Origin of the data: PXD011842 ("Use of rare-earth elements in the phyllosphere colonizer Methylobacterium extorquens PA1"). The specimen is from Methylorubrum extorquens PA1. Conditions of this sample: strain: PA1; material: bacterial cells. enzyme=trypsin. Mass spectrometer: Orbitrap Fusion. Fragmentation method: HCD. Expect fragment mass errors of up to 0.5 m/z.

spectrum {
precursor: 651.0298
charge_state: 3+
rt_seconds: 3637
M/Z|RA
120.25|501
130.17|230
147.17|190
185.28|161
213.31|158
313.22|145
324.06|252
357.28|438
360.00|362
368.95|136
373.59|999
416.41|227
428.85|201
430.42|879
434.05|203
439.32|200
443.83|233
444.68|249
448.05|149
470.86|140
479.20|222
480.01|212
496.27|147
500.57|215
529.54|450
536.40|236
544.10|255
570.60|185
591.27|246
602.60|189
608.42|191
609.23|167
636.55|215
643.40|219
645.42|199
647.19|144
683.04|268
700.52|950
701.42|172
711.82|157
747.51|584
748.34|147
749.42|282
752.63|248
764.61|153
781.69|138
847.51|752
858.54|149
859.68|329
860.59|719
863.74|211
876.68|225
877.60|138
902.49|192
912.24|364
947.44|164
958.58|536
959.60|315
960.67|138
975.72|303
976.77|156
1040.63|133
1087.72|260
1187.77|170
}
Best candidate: QAGTLHGVIVQFGGQTPLK
Estimated probability: 0.99
Calculated monoisotopic mass: 1950.0687 Da
Mass error: -0.6 ppm
Backbone bonds with an ion: 12 of 18
Order taken from the database: G3-H6, G7-V8, G14-Q15, P17-L18
Peak assignments: 700.52 y7; 430.42 b9-H2O++; 847.51 y8; 747.51 b15++; 120.25 Imm-F; 357.28 y3; 912.24 y18++; 975.72 y9; 544.10 b11-H2O++; 591.27 b6-NH3; 130.17 y1-NH3; 876.68 y17++; 643.40 y6; 439.32 b9++; 645.42 p-H2O+++; 608.42 b6; 147.17 y1; 701.42 y7 M+1; 1187.77 y11; 764.61 b8